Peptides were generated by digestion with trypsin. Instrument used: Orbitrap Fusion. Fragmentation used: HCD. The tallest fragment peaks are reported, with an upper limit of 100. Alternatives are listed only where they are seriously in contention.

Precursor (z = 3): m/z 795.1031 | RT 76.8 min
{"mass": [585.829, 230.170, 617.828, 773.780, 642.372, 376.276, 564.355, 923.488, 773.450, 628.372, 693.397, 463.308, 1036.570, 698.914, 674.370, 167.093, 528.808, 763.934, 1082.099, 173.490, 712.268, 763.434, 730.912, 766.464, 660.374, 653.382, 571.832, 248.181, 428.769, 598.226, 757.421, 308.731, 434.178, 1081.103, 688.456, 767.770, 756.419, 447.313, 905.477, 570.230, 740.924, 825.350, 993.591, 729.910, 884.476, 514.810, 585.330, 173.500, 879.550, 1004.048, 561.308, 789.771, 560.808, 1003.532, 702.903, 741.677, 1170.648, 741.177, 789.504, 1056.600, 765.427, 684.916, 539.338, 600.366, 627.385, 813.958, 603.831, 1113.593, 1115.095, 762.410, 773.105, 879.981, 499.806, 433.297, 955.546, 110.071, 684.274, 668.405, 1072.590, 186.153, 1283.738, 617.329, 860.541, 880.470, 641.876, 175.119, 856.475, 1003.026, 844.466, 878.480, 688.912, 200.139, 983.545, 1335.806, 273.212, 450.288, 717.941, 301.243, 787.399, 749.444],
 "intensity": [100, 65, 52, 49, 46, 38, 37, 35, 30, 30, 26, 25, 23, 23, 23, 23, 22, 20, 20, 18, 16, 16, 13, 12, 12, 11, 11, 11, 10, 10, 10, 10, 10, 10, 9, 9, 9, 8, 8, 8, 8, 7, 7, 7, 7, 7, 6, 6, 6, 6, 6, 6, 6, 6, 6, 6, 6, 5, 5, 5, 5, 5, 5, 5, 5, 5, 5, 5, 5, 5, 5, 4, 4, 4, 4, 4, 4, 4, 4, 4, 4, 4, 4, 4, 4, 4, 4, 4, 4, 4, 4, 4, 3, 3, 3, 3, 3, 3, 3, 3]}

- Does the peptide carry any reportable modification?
  Yes - a TMT 6/10/11-plex tag on the N-terminus, oxidation on M1, a TMT 6/10/11-plex tag on K2 and a TMT 6/10/11-plex tag on K15.

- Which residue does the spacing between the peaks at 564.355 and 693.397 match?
  The peaks are 129.042 apart, matching glutamate (E) with residue mass 129.043.

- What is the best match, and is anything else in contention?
  [TMT6plex]-M[Oxidation]K[TMT6plex]GEAENILETETSK[TMT6plex] 99%

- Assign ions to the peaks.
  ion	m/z
cleaved tag	230.170
y(1)	376.276
y(2)	463.308
b(6)^2	560.808
b(6)^2+i	561.308
y(3)	564.355
b(7)^2	617.828
b(8)^2	674.370
y(4)	693.397
b(9)^2	730.912
y(6)-H2O	905.477
y(6)	923.488
y(14)^2	1004.048
y(7)	1036.570
b(7)-CH4SO	1170.648
b(8)-CH4SO	1283.738

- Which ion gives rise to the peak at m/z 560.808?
  The annotation at m/z 560.808 is b(6)^2, which stands for the first 6 residues (MKGEAE), charge 2+.

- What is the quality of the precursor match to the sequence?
  Computed m/z 795.1046, giving -1.9 ppm error.

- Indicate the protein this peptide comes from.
  Plasminogen receptor with a C-terminal lysine (PLGRKT, A0A8D0JQ42), residues 145 to 159.